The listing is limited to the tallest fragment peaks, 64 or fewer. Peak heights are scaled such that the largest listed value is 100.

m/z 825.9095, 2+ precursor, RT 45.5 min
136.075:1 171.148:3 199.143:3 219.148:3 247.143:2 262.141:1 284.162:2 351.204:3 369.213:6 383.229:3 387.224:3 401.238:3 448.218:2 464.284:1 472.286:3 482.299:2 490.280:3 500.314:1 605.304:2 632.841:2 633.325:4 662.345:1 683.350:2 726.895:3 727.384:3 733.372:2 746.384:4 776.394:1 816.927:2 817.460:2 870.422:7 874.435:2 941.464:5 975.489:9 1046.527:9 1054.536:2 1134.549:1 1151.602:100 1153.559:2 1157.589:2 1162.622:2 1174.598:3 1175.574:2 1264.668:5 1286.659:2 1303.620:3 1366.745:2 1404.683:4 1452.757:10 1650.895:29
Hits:
  VFTEQATQINAWDK (prob. 99%)
Calculated monoisotopic mass: 1649.8049 Da
Mass error: -0.3 ppm
Cleavages seen: 9 of 13
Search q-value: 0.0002
Neutral mass: 1649.804 Da
Order not fixed by the main ion series: V1-F2, I9-A11, D13-K14
Peak identities:
136.075 1 unassigned
171.148 3 unassigned
199.143 3 unassigned
219.148 3 a2
247.143 2 b2
262.141 1 y2
284.162 2 unassigned
351.204 3 unassigned
369.213 6 unassigned
383.229 3 unassigned
387.224 3 unassigned
401.238 3 unassigned
448.218 2 y3
464.284 1 unassigned
472.286 3 unassigned
482.299 2 unassigned
490.280 3 unassigned
500.314 1 unassigned
605.304 2 b5
632.841 2 unassigned
633.325 4 unassigned
662.345 1 unassigned
683.350 2 unassigned
726.895 3 unassigned
727.384 3 unassigned
733.372 2 unassigned
746.384 4 y6
776.394 1 unassigned
816.927 2 unassigned
817.460 2 unassigned
870.422 7 unassigned
874.435 2 y7
941.464 5 unassigned
975.489 9 y8
1046.527 9 y9
1054.536 2 unassigned
1134.549 1 unassigned
1151.602 100 unassigned
1153.559 2 unassigned
1157.589 2 unassigned
1162.622 2 unassigned
1174.598 3 y10
1175.574 2 unassigned
1264.668 5 unassigned
1286.659 2 unassigned
1303.620 3 y11
1366.745 2 unassigned
1404.683 4 y12
1452.757 10 unassigned
1650.895 29 unassigned

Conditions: The specimen is from Drosophila melanogaster. Experimental condition: strain: S2 cells; material: nuclear extract; extract: immunoprecipitation eluate. Cleavage enzyme: trypsin. Instrument | Orbitrap Fusion Lumos.